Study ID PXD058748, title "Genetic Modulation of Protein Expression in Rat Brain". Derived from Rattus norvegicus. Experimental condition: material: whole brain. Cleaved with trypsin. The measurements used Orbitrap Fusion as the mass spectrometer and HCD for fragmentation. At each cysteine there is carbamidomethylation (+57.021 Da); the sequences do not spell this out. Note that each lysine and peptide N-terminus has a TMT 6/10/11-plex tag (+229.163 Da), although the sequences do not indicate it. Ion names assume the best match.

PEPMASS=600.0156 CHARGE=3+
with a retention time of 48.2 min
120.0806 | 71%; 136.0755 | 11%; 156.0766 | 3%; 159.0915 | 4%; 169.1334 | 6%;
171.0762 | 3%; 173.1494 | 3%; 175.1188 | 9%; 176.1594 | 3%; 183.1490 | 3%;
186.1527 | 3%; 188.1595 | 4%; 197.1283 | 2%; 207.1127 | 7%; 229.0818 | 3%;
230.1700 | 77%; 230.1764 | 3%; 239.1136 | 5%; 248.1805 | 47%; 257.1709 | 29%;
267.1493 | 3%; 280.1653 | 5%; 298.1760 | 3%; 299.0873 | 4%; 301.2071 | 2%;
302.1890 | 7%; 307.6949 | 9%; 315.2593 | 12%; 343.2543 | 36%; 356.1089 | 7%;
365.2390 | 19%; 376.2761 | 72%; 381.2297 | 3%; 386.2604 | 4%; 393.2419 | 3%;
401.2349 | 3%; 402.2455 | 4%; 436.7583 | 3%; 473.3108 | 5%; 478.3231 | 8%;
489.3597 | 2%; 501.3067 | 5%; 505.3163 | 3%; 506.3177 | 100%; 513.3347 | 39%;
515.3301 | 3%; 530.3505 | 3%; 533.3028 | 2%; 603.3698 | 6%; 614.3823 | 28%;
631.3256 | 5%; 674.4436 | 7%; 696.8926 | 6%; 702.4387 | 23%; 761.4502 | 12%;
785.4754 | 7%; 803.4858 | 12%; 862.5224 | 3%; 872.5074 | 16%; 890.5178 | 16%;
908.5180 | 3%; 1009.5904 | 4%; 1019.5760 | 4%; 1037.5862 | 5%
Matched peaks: 376.28 = y1, 513.33 = y2, 257.17 = y2++, 614.38 = y3, 307.69 = y3++, 761.45 = y4, 381.23 = y4++, 908.52 = y5, 343.25 = b1, 506.32 = b2, 603.37 = b3, 702.44 = b4, 803.49 = b5, 890.52 = b6, 1037.59 = b7, 785.48 = b5-H2O, 872.51 = b6-H2O, 1019.58 = b7-H2O, 315.26 = a1, 478.32 = a2, 674.44 = a4, 862.52 = a6, 1009.59 = a7, 169.13 = internal PV-CO, 197.13 = internal PV, 239.11 = internal TH, 280.17 = internal PVT-H2O, 298.18 = internal PVT, 120.08 = Imm-F, 136.08 = Imm-Y, 230.17 = cleaved tag
Candidate: LYPVTSFFTHK
Confidence in the match: 99%
Modified residues: only the fixed ones
Intensity explained: 77%
Protein match: Pyruvate dehydrogenase phosphatase regulatory subunit, mitochondrial (Pdpr, A0A8I5ZQQ3)
Residues: 904-914
Protein's organism: Rattus norvegicus
Precursor neutral mass: 1797.025 Da